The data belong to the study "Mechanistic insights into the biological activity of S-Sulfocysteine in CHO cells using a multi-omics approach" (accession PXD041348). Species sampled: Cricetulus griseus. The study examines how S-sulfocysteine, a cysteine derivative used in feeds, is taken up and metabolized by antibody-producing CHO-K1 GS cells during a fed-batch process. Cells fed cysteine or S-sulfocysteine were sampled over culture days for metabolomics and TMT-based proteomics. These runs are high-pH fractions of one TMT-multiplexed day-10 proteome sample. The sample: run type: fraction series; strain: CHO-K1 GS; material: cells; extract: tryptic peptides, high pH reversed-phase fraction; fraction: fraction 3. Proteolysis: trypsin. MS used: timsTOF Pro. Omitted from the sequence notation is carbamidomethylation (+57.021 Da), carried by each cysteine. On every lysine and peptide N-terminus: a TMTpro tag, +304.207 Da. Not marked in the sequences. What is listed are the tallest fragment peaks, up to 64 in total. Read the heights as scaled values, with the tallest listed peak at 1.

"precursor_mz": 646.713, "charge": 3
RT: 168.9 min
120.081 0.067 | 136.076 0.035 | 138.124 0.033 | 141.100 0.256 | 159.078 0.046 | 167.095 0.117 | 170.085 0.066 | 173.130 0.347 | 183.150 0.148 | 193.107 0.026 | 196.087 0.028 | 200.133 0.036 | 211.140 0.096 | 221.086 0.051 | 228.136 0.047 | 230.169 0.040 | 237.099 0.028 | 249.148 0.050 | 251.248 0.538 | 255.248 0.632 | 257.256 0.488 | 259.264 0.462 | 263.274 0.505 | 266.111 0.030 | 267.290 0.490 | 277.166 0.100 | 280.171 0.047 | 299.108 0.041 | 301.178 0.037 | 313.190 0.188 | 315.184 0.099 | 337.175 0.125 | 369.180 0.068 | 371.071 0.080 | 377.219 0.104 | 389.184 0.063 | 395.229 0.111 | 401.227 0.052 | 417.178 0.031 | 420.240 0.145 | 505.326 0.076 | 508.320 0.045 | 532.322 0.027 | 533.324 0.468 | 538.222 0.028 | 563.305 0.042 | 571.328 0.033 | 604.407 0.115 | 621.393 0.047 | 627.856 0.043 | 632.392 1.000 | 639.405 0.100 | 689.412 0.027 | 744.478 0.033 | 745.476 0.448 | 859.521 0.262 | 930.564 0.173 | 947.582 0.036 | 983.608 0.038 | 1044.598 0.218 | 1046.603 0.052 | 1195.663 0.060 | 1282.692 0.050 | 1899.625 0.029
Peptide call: DIVINANPASPPISLL
Assignment confidence: 99%
Alternative assignments: none
Mods: only the fixed ones | Formula: C82[13C]7H149N19[15N]2O26 | Calculated mass: 1937.1158 Da | Matched intensity: 34% | Cleavages seen: 8 of 15 | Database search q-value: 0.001 | Termini: one end was not made by the enzyme | Residues the ladder does not order: P8-S10, P11-L16
Peaks accounted for:
m/z 395.23: internal-SPPI
m/z 420.24: b(1)
m/z 505.33: a(2)
m/z 533.32: b(2)
m/z 621.39: y(6)-H2O
m/z 632.39: b(3)
m/z 639.41: y(6)
m/z 745.48: b(4)
m/z 859.52: b(5)
m/z 930.56: b(6)
m/z 1044.60: b(7)
m/z 1195.66: b(9)-NH3
m/z 1282.69: b(10)-NH3